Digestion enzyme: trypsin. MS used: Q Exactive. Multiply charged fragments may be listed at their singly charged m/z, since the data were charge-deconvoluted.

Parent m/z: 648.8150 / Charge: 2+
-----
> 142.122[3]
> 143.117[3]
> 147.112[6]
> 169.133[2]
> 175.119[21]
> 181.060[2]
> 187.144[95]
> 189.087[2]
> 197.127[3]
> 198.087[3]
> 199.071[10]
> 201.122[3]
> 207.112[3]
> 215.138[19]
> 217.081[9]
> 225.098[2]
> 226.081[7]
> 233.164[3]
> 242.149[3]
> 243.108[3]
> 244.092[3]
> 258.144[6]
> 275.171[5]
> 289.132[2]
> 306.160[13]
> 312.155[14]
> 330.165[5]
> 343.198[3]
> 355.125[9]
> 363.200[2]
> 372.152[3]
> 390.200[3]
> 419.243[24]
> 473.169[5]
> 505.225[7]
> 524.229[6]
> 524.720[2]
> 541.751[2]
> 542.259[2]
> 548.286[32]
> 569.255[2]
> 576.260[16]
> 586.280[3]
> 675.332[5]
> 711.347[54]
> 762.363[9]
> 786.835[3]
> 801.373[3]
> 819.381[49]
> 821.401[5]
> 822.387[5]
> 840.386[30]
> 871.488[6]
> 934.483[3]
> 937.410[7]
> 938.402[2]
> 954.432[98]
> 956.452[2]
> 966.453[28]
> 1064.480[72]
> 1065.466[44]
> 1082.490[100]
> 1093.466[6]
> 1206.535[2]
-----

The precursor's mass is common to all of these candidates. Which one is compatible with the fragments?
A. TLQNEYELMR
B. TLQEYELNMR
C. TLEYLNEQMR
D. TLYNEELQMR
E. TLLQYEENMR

TLQNEYELMR, labeled A.

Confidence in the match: 0.99
Peak annotations:
- 175.119: y(1)
- 187.144: a(2)
- 197.127: b(2)-H2O
- 215.138: b(2)
- 226.081: internal-NE-H2O
- 242.149: internal-LQ
- 243.108: internal-QN
- 244.092: internal-NE
- 289.132: y(2)-NH3
- 306.160: y(2)
- 343.198: b(3)
- 372.152: internal-QNE
- 419.243: y(3)
- 541.751: y(8)++
- 548.286: y(4)
- 569.255: b(5)-NH3
- 586.280: b(5)
- 711.347: y(5)
- 822.387: y(6)-H2O
- 840.386: y(6)
- 937.410: y(7)-NH3
- 954.432: y(7)
- 1064.480: y(8)-H2O
- 1065.466: y(8)-NH3
- 1082.490: y(8)